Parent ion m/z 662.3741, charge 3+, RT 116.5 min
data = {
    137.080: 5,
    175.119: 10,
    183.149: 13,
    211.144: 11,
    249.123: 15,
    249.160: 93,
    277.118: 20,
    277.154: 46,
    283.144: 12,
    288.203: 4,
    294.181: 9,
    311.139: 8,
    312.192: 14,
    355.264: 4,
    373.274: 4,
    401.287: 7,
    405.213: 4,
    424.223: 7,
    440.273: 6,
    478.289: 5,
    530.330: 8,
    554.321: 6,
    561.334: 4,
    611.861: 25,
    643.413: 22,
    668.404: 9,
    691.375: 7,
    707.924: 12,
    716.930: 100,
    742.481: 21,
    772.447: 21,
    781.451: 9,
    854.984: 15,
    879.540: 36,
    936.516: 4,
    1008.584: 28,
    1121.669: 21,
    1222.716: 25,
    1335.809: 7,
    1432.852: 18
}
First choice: LYFEPLTLEHVLEILR
ID confidence: 99%
PTMs: none | Formula: C95H149N21O25 | Theoretical neutral mass: 1984.1033 Da | Matched intensity: 97% | Cleavages seen: 15 of 15 | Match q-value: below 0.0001 | Protein: Carbamoyl phosphate synthase large chain (carB, A1B380) | Position in protein: 631-646 | Species: Paracoccus denitrificans | Measured neutral mass: 1984.100 Da | Residues the ladder does not order: none
Annotation: y12++ at 716.930 | a2+ at 249.160 | b2+ at 277.154 | y7+ at 879.540 | y8+ at 1008.584 | y10+ at 1222.716 | y10++ at 611.861 | y5+ at 643.413 | y13-H2O++ at 772.447 | y9+ at 1121.669 | y6+ at 742.481 | internal FE at 277.118 | y12+ at 1432.852 | y14++ at 854.984 | internal FE-CO at 249.123 | internal PLT at 312.192 | internal PL-CO at 183.149 | internal YF-CO at 283.144 | y12-H2O++ at 707.924 | internal PL at 211.144 | y1+ at 175.119 | y11++ at 668.404 | internal PLT-H2O at 294.181 | y13++ at 781.451 | internal YF at 311.139 | y4+ at 530.330 | b3+ at 424.223 | y3+ at 401.287 | internal PLTLEH at 691.375 | y11+ at 1335.809 | internal PLTLE at 554.321 | y7++ at 440.273 | y9++ at 561.334 | y2+ at 288.203 | y15++ at 936.516

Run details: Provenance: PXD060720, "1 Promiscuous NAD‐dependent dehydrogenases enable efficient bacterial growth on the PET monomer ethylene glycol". The sample under study is from Paracoccus denitrificans SD1. Experimental condition: material: cells. Proteins were cut into peptides with trypsin. Mass spectrometer Orbitrap Exploris 480, fragmentation HCD.